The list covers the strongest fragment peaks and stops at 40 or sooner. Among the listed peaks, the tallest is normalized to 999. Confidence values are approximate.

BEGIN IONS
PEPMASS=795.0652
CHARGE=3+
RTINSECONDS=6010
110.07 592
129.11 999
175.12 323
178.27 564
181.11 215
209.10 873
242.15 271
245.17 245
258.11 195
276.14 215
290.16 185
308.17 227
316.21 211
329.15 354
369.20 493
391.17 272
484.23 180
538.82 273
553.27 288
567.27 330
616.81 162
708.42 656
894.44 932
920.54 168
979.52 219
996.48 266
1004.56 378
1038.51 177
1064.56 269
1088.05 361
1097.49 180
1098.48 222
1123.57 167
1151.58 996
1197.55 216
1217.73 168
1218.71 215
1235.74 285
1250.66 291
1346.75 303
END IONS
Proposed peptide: HAVAMMLQNHVSGLPVVDDHGR, probability 99%
Formula: C101H163N33O30S2 | Calculated monoisotopic mass: 2382.1685 Da | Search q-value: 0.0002 | Protein: Hypothetical conserved protein (RHE_PF00490, Q2JYF6) | Position in protein: 22-43 | Protein's organism: Rhizobium etli | Residues whose order the peaks leave open: A4-N9, G13-L14, P15-D18, H20-G21
Peak assignments: 110.07: imm H | 175.12: y1 | 181.11: a2 | 209.10: b2 | 242.15: LQ internal | 290.16: b3-H2O | 308.17: b3 | 369.20: y3 | 484.23: y4 | 567.27: b10^2+ | 616.81: b11^2+ | 894.44: y8 | 996.48: b9 | 1038.51: y19^2+ | 1064.56: y10 | 1088.05: y20^2+ | 1123.57: y21^2+ | 1151.58: y11 | 1250.66: y12

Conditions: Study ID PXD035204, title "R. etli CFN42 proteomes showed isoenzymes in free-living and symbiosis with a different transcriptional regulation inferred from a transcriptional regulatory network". Organism of origin: Rhizobium etli CFN 42. Experimental condition: strain: CFN42; material: bacteroids from root nodules; setting: symbiosis with Phaseolus vulgaris; time: 18 days post-inoculation. The enzyme used for digestion was trypsin. Mass spectrometer LTQ, fragmentation HCD.